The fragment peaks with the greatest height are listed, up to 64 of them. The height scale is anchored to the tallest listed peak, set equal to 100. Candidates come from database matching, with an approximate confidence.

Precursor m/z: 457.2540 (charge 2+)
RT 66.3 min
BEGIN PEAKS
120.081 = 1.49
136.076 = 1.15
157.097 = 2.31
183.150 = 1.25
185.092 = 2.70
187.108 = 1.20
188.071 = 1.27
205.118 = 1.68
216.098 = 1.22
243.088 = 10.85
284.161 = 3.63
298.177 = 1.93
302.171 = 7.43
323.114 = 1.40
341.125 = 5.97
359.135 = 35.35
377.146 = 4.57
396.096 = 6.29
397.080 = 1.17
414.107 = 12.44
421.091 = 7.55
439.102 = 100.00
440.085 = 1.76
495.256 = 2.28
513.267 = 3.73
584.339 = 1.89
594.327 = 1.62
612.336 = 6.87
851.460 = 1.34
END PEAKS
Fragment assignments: y2 +SV at 205.118, y3 +P at 302.171, b2 +SP at 185.092, b3 +I at 298.177, b5 +SQ at 513.267, b6 +V at 612.336, y2-H2O at 187.108, y3-H2O at 284.161, b5-H2O at 495.256, b6-H2O at 594.327, a2 at 157.097, a6 at 584.339
Candidate: SPISQVPSV
Assignment confidence: 0.99
Competing matches: -
Modifications: none | Elemental formula: C40H68N10O14 | Precursor error: +2.0 ppm | Matched intensity: 16% | Cleavages seen: 5 of 8 | Organism: Homo sapiens | Precursor neutral mass: 912.493 Da

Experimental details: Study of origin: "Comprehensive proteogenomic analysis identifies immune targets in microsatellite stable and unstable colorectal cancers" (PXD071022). In terms of species, the sample is from Homo sapiens. Sample conditions: material: primary tumor tissue (colon); clinical group: colorectal adenocarcinoma; extract: HLA class I peptides (W6/32 immunoprecipitation). The experiment did not involve protease digestion of the sample. The instrument used was Orbitrap Ascend.